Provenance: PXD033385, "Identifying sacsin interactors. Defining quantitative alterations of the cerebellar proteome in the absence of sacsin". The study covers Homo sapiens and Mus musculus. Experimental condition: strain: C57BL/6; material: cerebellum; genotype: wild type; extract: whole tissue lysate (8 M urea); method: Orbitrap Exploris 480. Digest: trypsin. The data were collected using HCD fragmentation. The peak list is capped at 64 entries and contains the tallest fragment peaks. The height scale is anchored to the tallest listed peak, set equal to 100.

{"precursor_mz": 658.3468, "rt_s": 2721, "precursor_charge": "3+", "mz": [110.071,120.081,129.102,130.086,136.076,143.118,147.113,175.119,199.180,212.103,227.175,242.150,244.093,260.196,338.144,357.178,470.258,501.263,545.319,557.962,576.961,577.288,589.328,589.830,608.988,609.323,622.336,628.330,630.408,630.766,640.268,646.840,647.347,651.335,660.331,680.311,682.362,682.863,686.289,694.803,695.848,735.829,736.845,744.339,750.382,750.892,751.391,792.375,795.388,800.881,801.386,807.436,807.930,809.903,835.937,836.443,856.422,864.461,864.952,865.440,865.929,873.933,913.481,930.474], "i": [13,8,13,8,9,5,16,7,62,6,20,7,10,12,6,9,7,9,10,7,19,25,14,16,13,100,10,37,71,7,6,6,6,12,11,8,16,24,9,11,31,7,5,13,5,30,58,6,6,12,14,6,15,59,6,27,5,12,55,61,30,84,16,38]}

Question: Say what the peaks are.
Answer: 110.071 immonium H, 120.081 immonium F, 129.102 y1-18, 130.086 y1-17, 147.113 y1, 199.180 a2, 227.175 b2, 260.196 y2, 357.178 internal LQD, 470.258 b4, 660.331 y11(2+), 695.848 y12(2+), 801.386 y14-17(2+), 809.903 y14(2+), 873.933 y15(2+), 930.474 y16(2+)

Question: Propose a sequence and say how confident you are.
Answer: ILQDIASGRHSFC(cam)EVLK, probability 99%

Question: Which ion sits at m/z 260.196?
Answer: It is y2 at m/z 260.196: the last 2 residues (LK), charge 1+.

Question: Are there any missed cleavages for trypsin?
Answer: Yes, 1; the enzyme did not cut after R9.

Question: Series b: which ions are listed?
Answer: b2 and b4.